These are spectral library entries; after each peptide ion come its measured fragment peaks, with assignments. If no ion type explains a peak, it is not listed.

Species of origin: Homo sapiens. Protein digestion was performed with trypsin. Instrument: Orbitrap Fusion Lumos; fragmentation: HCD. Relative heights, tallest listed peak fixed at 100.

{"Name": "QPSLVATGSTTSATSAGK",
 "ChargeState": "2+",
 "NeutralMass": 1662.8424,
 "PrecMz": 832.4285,
 "peakList": [[147.11,18,"y1"],[204.13,23,"y2"],[208.11,25,"b2-H2O"],[275.17,17,"y3"],[295.14,14,"b3-H2O"],[296.12,46,"b3-NH3"],[362.20,27,"y4"],[409.21,72,"b4-NH3"],[463.25,31,"y5"],[508.28,30,"b5-NH3"],[823.42,68,"y9"],[967.47,45,"y11"],[1068.52,54,"y12"],[1139.55,100,"y13"]]}
ID confidence: very strong

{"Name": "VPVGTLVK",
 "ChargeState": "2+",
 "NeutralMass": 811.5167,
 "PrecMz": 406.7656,
 "peakList": [[129.10,44,"y1-H2O"],[130.09,31,"y1-NH3"],[147.11,44,"y1"],[157.10,4,"int. VG"],[159.08,4,"int. GT"],[169.13,100,"a2"],[197.13,38,"b2"],[215.14,5,"int. TL"],[228.17,4,"y2-H2O"],[240.13,6,"int. VGT-H2O"],[246.18,27,"y2"],[254.15,49,"int. PVG"],[258.15,13,"int. VGT"],[272.16,19,"int. GTL"],[325.22,7,"a4"],[353.22,14,"b4"],[355.20,24,"int. PVGT"],[357.23,42,"y7++"],[359.27,11,"y3"],[371.23,24,"int. VGTL"],[442.30,5,"y4-H2O"],[460.31,6,"y4"],[468.28,22,"int. PVGTL"],[499.33,7,"y5-H2O"],[517.33,73,"y5"],[539.36,7,"a6"],[549.34,5,"b6-H2O"],[567.35,8,"b6"],[616.40,65,"y6"],[713.45,19,"y7"]]}
ID confidence: very strong